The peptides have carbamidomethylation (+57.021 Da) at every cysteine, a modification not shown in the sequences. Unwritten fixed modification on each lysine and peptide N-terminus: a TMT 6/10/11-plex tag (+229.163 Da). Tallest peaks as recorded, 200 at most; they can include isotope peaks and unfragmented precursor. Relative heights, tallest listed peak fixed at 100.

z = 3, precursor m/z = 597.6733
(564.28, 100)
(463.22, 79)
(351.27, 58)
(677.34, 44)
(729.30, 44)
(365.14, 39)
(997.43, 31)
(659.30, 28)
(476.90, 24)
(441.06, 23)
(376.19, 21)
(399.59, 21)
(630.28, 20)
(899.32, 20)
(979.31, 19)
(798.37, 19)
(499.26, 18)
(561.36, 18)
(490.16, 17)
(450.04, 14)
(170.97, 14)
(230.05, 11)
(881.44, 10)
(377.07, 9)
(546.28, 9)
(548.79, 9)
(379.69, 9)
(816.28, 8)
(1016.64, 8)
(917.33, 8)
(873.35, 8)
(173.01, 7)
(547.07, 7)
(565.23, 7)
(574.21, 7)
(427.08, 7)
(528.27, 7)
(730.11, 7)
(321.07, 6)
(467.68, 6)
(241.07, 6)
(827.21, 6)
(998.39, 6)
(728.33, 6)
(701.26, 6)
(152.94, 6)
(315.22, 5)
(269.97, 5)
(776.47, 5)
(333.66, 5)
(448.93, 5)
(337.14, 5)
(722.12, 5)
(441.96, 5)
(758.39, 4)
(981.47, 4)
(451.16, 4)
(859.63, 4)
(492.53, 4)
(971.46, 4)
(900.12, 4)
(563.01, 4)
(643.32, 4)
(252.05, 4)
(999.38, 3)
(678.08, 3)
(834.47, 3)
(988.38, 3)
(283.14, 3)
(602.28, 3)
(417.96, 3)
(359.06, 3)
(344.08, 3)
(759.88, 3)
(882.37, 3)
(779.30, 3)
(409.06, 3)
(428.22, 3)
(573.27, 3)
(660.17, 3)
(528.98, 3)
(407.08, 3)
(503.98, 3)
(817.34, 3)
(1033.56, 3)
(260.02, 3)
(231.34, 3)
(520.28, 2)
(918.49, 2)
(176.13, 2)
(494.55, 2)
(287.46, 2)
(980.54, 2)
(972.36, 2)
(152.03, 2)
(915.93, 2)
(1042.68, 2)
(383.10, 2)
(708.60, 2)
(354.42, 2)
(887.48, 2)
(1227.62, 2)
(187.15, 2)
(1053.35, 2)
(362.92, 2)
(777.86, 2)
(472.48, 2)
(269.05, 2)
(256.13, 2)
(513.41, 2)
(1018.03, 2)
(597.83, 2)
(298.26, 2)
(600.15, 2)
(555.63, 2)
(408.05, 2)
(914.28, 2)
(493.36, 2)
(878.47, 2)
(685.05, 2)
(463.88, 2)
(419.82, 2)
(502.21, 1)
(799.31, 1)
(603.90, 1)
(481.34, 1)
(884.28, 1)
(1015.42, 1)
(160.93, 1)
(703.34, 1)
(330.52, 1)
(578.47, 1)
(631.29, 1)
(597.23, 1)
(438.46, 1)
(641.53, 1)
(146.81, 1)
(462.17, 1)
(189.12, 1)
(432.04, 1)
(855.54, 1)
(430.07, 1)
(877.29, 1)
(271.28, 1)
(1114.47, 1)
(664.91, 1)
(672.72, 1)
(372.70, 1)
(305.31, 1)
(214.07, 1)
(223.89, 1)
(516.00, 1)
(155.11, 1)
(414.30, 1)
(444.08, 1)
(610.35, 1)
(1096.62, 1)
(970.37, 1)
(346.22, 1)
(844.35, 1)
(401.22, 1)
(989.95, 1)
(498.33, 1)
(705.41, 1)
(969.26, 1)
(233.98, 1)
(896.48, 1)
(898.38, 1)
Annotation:
- 376.19: y1 +K
- 463.22: y2 +S
- 564.28: y3 +T
- 677.34: y4 +L
- 776.47: y5 +V
- 490.16: b2 +FL
- 561.36: b3 +A
- 728.33: b4 +S[Phospho]
- 1227.62: b9
- 546.28: y3-18
- 758.39: y5-18
- 602.28: y10-98^2
- 630.28: b4-98
- 729.30: b5-98
- 997.43: b7-18
- 499.26: b7-18^2
- 548.79: b8-18^2
- 365.14: b4^2 or b5-98^2
- 659.30: y4-18 or b11-98^2
- 631.29: b4-98 13C
- 730.11: b5-98 13C
- 998.39: b7-18 13C
Possible identities:
- FLAS[Phospho]VSTVLTSK, probability 0.98
Calculated monoisotopic mass: 1789.9996 Da | Intensity explained: 46% | Bonds covered: 8 of 11 | Source protein: Hemoglobin subunit alpha (HBA1, P69905) | Protein's organism: Homo sapiens | Precursor neutral mass: 1789.998 Da | Order not shown by the fragments: F1-L2, V5-T7

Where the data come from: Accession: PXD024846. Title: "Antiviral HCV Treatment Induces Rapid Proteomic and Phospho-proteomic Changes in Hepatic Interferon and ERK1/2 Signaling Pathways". Organism of origin: Homo sapiens. Measurements were performed with Orbitrap Fusion as the instrument. Fragments were measured at unit resolution, so match them within 0.5 m/z.